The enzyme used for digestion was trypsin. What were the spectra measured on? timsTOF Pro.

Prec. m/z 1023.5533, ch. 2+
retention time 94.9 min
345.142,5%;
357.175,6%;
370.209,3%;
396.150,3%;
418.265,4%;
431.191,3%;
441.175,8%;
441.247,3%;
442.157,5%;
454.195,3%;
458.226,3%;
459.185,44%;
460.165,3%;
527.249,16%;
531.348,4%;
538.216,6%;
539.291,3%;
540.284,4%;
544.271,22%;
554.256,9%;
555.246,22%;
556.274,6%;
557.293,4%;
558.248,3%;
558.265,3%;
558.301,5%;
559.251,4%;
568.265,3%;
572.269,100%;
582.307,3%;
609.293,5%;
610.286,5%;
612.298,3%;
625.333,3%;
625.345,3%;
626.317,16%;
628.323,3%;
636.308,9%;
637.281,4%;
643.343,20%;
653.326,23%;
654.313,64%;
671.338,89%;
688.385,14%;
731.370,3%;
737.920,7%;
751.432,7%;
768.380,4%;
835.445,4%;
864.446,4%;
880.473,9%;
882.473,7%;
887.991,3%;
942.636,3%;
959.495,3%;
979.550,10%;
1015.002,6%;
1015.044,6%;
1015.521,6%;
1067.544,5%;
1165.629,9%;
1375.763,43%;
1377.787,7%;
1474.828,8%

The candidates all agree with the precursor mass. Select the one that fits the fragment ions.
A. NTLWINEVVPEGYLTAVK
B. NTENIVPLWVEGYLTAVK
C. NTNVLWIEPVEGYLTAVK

NTENIVPLWVEGYLTAVK, listed as B. b and y ions matched to peaks: 4 for A, 16 for B and 6 for C.

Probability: 99%
Marked peaks: 572.269: b5, 671.338: b6, 654.313: b6-NH3, 459.185: b4, 1375.763: y12, 653.326: b6-H2O, 555.246: b5-NH3, 544.271: a5, 643.343: a6, 688.385: y12++, 979.550: y9, 880.473: y8, 1165.629: y10, 554.256: b5-H2O, 1474.828: y13, 441.175: b4-H2O, 751.432: y7, 737.920: y13++, 357.175: int(ENI), 1015.044: p-NH3++, 1067.544: b9, 442.157: b4-NH3, 345.142: b3, 531.348: y5, 864.446: b8-NH3, 418.265: y4, 768.380: b7, 458.226: int(TENI), 625.333: int(PLWVE), 431.191: a4